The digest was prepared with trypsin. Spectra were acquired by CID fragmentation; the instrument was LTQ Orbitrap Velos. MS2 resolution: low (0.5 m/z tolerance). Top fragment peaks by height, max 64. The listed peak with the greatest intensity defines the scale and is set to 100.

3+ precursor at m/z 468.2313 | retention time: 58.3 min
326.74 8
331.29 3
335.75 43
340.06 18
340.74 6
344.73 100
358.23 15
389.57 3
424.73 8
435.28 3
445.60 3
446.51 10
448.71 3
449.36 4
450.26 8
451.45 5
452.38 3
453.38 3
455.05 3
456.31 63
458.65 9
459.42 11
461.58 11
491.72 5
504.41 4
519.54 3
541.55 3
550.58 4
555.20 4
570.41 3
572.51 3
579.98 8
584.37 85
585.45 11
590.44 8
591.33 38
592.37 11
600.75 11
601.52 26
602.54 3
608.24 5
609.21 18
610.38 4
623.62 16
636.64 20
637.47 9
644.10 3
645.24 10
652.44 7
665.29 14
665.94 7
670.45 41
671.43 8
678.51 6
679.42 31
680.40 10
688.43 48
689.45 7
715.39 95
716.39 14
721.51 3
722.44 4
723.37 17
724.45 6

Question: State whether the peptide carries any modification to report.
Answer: No modification to report.

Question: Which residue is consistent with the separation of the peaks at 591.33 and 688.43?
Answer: Peak-to-peak difference 97.10; matches proline (P), residue mass 97.05.

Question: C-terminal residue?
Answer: Arginine, symbol R.

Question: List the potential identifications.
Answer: HFLDAMPSTVER (prob. 0.95)

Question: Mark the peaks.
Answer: 344.73 y6^2+ | 358.23 b6^2+ | 504.41 y4 | 584.37 b5 | 585.45 b5 M+1 | 591.33 y5 | 592.37 y5 M+1 | 688.43 y6 | 689.45 y6 M+1 | 715.39 b6 | 716.39 b6 M+1

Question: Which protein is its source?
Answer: Pyruvate:ferredoxin oxidoreductase (pfo, Q183B6), residues 312 to 323.

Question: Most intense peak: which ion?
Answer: m/z 344.73 is due to y6^2+, that is, the last 6 residues (PSTVER), charge 2+.

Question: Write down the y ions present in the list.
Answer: y4, y5 and y6.